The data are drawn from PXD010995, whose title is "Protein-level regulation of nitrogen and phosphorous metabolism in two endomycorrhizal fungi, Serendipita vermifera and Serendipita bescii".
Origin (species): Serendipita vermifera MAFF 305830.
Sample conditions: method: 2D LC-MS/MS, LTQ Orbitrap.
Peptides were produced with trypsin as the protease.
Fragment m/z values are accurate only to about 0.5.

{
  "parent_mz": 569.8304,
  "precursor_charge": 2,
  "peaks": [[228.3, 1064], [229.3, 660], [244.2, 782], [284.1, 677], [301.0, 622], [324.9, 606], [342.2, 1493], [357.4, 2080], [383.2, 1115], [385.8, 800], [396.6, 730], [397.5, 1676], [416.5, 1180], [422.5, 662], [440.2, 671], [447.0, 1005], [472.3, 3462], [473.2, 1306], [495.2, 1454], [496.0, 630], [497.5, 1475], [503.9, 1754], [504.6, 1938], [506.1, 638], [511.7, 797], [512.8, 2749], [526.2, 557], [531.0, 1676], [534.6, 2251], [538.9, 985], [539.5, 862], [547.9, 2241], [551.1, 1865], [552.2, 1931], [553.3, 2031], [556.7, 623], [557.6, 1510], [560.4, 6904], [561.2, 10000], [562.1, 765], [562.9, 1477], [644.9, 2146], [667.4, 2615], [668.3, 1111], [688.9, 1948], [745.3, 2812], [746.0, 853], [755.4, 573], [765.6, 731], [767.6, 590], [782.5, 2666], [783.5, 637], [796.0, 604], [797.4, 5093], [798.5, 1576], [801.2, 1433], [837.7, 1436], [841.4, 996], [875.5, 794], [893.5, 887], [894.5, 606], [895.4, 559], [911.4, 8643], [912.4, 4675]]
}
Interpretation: VKNPLDDLPK (confidence 99%)
Monoisotopic mass: 1137.6394 Da
Share of listed intensity explained: 43%
Backbone bonds with an ion: 5 of 9
From protein: Elongation factor 1-gamma (M408DRAFT_75828, A0A0C3AX39)
Location: 258-267
Precursor neutral mass: 1137.646 Da
Residues the ladder does not order: V1-K2, P4-D6, P9-K10
Interpreted peaks: 228.3 = b(2) | 244.2 = y(2) | 342.2 = b(3) | 357.4 = y(3) | 472.3 = y(4) | 473.2 = y(4) M+1 | 561.2 = p-H2O++ | 667.4 = b(6) | 668.3 = b(6) M+1 | 782.5 = b(7) | 783.5 = b(7) M+1 | 797.4 = y(7) | 798.5 = y(7) M+1 | 893.5 = y(8)-H2O | 911.4 = y(8) | 912.4 = y(8) M+1